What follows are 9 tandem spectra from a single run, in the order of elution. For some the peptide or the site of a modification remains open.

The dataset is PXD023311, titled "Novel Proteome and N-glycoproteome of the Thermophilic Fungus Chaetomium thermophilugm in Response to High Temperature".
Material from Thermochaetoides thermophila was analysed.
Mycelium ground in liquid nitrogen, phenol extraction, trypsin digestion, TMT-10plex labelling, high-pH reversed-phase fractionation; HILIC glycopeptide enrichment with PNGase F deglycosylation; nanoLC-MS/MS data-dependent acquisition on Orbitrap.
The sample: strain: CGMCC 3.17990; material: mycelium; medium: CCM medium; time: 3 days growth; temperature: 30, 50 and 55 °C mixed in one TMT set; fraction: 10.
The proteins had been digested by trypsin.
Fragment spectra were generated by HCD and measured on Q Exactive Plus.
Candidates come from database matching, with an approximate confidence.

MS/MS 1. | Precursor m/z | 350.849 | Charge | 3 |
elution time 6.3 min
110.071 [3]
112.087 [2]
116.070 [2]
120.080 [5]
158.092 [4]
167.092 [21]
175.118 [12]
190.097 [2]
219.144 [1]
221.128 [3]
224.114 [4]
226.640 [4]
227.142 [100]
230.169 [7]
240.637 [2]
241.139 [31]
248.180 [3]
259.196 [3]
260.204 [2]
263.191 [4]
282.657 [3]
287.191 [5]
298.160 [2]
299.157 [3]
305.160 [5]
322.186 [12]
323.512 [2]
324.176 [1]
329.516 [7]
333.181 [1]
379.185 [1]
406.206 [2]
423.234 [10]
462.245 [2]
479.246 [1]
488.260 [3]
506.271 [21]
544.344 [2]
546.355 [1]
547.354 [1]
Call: unassigned

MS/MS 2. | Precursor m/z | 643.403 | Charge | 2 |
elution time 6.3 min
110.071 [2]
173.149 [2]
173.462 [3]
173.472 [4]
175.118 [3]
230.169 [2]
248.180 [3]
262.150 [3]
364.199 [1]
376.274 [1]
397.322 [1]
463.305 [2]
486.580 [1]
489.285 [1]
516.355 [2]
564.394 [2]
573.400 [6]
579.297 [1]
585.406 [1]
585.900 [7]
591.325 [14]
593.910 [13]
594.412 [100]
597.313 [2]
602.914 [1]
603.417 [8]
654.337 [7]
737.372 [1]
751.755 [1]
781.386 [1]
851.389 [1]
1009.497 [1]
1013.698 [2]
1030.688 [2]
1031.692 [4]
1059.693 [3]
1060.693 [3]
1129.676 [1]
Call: no confident match

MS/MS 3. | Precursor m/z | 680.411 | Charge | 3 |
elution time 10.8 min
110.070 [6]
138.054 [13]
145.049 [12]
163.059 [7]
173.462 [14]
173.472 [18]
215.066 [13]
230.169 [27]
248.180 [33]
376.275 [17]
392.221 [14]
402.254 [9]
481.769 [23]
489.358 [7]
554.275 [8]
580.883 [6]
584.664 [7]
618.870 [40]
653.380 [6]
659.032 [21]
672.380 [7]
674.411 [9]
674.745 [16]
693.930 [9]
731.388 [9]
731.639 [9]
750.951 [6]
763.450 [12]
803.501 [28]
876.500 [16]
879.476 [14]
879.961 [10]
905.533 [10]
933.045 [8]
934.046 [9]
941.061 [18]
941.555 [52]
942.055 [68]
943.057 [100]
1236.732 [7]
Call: [+229.1629]-TK[+229.1629]DK[+229.1629]PENYK[+229.1629]
ID confidence: 65%
Fragment ions:
y1: 376.28
y3: 653.38
y5: 879.48
y6: 1236.73
y6^2: 618.87
b3: 803.50
b3^2: 402.25
b4^2: 580.88
b6^2: 693.93
b7^2: 750.95
p-18^3: 674.41
intact tag: 230.17
p-18^3+i: 674.75

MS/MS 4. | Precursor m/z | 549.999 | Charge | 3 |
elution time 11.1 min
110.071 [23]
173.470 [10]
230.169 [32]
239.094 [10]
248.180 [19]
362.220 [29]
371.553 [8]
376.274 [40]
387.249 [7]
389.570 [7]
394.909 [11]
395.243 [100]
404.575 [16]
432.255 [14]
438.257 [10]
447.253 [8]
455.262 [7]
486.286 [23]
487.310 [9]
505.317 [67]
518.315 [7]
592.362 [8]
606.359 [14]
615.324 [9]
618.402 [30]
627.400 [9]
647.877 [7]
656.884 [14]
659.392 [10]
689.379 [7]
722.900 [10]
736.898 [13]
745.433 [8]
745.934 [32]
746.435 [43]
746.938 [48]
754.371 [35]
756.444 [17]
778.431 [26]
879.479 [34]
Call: [+229.1629]-GK[+229.1629]EIEQEK[+229.1629]
ID confidence: 40%
Fragment ions:
y1: 376.27
y2: 505.32
y5^2: 438.26
b3^2: 387.25
y2-18: 487.31
intact tag: 230.17

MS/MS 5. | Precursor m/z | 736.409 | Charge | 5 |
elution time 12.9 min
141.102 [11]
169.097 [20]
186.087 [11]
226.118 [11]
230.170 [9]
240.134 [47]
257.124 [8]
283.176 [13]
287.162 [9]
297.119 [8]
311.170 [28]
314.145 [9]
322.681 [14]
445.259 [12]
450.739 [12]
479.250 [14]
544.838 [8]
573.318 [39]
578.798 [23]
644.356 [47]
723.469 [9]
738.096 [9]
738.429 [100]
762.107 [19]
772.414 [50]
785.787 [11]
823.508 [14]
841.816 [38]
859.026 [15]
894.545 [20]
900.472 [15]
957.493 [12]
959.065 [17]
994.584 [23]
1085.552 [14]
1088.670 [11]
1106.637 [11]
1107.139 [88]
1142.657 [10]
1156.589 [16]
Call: not identified

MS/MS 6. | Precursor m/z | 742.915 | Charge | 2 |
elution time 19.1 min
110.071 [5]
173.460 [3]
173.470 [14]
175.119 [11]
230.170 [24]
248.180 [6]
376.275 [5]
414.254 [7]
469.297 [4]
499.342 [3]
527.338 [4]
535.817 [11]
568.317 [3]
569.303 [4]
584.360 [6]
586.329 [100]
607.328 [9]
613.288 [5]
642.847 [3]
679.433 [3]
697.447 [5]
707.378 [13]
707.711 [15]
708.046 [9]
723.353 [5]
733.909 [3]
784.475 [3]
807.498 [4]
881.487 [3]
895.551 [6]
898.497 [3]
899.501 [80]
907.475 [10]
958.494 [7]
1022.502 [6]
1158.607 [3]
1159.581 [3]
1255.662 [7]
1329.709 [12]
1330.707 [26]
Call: none found

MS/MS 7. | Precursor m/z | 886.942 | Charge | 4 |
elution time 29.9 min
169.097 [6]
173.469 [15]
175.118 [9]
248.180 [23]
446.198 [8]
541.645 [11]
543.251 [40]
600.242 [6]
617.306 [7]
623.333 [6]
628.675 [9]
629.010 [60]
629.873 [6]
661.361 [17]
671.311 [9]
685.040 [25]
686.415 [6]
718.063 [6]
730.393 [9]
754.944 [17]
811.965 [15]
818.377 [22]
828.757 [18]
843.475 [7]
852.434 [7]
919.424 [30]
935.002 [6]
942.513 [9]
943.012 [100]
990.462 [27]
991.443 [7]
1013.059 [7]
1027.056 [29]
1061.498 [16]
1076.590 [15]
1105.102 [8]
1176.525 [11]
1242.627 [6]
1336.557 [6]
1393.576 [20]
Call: unknown

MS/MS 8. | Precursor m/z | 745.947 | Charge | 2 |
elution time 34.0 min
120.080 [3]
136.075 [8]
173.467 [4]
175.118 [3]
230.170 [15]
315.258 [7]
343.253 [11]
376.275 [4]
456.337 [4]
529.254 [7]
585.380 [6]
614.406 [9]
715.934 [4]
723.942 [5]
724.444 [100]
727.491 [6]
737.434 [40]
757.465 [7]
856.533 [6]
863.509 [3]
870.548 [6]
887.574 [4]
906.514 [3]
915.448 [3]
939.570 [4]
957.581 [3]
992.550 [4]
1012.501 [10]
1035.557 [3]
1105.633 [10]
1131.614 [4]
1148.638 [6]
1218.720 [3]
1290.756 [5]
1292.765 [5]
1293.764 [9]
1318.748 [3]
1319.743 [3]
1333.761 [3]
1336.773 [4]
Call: [+229.1629]-LIFDSELRIR
ID confidence: 45%
Fragment ions:
y1: 175.12
y8: 1035.56
y9: 1148.64
b1: 343.25
b2: 456.34
y9-17: 1131.61
a1: 315.26
p-17^2: 737.43
imm(F): 120.08
intact tag: 230.17

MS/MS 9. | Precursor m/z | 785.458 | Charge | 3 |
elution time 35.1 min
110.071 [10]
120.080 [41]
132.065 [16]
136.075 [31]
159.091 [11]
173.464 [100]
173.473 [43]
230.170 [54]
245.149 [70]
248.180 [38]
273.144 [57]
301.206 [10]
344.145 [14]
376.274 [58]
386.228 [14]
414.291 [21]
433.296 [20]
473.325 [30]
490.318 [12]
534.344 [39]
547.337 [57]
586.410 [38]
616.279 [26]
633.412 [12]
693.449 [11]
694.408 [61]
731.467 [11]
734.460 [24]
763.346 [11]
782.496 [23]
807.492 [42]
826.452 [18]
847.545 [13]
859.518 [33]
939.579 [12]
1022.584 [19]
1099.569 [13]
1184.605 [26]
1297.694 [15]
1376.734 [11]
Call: [+229.1629]-FLIQAGYIDGSILTVTGK[+229.1629]
ID confidence: 99%
Modifications: a TMT 6/10/11-plex tag on the N-terminus and a TMT 6/10/11-plex tag on K18 | Calculated mass: 2353.3663 Da | Bonds covered: 10 of 17 | Organism: Chaetomium thermophilum | Stretches of unproven order: F1-L2, I3-Q4, A5-G6, I8-I12
Fragment ions:
y1: 376.27
y2: 433.30
y3: 534.34
y4: 633.41
y5: 734.46
y6: 847.55
b2: 490.32
b4: 731.47
b6: 859.52
b7: 1022.58
b11-18: 1376.73
imm(F): 120.08
imm(Y): 136.08
intact tag: 230.17